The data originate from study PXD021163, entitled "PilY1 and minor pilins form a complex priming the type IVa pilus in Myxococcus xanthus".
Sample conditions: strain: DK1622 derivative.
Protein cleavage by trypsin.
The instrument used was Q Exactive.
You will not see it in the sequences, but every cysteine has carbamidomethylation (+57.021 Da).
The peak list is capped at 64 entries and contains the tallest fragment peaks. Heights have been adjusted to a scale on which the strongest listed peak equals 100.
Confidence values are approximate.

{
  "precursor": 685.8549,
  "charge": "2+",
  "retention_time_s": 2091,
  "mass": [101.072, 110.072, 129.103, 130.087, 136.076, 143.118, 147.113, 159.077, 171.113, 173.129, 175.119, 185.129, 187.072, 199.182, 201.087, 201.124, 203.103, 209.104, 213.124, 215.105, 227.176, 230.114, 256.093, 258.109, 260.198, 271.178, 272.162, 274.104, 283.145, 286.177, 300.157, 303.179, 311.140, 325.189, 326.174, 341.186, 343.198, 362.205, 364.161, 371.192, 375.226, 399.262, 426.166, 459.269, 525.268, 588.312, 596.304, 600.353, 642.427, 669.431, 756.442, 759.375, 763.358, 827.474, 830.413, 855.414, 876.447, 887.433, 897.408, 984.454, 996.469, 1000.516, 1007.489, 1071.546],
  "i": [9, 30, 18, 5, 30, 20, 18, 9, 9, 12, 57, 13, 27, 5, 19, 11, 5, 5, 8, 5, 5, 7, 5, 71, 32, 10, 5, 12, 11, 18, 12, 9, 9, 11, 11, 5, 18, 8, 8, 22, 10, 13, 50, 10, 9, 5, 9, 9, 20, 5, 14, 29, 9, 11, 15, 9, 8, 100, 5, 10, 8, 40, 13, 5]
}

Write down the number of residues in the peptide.
Peptide length = 14 residues.

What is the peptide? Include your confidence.
AN(+0.98)ALLGAGNEGVQR
Certainty: 0.98

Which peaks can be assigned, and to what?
{"y9": 887.433, "b3": 258.109, "y1": 175.119, "y10": 1000.516, "y7": 759.375, "b2": 187.072, "b4": 371.192, "a4": 343.198, "y8": 830.413, "internal N(+0.98)AL": 300.157, "y4": 459.269, "a2": 159.077, "y2": 303.179, "Q immonium": 101.072, "a3": 230.114, "y5": 588.312}

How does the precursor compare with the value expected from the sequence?
The calculated value is m/z 685.8548, and the resulting error is +0.2 ppm.

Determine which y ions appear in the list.
y1, y2, y4, y5, y7, y8, y9 and y10.

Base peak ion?
The ion observed at m/z 887.433 is y9. It represents the last 9 residues (GAGNEGVQR), charge 1+.

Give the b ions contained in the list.
b2, b3 and b4.